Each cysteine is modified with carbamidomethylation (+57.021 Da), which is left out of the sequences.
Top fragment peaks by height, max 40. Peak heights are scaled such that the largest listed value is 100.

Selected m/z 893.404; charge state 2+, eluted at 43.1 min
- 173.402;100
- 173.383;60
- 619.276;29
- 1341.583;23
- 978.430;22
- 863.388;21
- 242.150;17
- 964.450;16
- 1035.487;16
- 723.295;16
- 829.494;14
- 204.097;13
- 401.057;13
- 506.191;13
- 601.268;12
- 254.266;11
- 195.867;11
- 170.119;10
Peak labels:
m/z 204.10: y2
m/z 619.28: b6
m/z 863.39: b8
m/z 978.43: b9
m/z 1341.58: b12
m/z 601.27: b6-H2O
m/z 723.30: internal PFDFSE
Putative IDs:
1) EALM[Oxidation]ASPFDFSELQAN [0.90]
Elemental formula: C78H116N18O28S | Theoretical neutral mass: 1784.7927 Da | Backbone bonds with an ion: 5 of 15 | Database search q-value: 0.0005 | Taxon: Ferrimicrobium acidiphilum | Measured neutral mass: 1784.793 Da | Specificity: one end was not made by the enzyme | Order not shown by the fragments: E1-S6, P7-F8, F10-E12, L13-Q14, A15-N16

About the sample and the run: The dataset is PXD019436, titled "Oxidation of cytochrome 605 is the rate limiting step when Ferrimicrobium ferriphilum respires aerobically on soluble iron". The sample derives from Ferrimicrobium acidiphilum DSM 19497. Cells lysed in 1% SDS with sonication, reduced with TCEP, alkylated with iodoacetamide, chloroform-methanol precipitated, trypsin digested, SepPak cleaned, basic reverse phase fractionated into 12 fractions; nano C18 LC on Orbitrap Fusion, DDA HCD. Recorded for this sample: run type: fraction series; strain: DSM 19497; material: cells; fraction: basic reverse phase fraction 09. Digestion was done with trypsin. Fragmentation by HCD; spectra measured on Orbitrap Fusion.